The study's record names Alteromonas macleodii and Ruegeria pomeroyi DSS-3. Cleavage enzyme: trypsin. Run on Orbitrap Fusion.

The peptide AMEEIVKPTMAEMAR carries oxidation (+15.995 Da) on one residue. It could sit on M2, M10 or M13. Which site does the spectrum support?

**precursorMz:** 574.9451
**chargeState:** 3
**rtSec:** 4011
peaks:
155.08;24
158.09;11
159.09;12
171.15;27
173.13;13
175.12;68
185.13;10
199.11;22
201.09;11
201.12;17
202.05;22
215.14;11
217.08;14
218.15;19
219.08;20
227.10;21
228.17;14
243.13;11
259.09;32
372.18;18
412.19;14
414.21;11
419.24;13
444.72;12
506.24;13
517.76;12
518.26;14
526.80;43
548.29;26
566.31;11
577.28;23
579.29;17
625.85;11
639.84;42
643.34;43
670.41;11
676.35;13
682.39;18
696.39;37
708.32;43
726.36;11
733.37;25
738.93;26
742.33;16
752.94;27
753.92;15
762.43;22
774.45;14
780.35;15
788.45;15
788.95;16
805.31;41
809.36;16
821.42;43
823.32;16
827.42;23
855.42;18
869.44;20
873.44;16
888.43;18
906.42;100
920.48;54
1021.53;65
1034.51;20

The site is M2, that is, AM(ox)EEIVKPTMAEMAR. M2 fits y6 at 708.32, y8 at 906.42 and y9 at 1034.51; the alternative, M10, fails to. y5 at 577.28, y6 at 708.32 and y8 at 906.42 can be matched with the modification on M2, but not with it on M13.

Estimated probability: 99%
Fragment annotation:
906.42: y8
175.12: y1
708.32: y6
155.08: b2-CH4SO
577.28: y5
1034.51: y9
219.08: b2
372.18: int EEI
809.36: y7
518.26: y9(2+) isotope
506.24: y4
517.76: y9(2+)
158.09: y1-NH3
Another precursor seems to contribute: ESGRYDDYGQEMLR (3+, m/z 573.59): b2 217.08, y3 419.24, y4 548.29, y5 676.35, y6 733.37, b7 823.32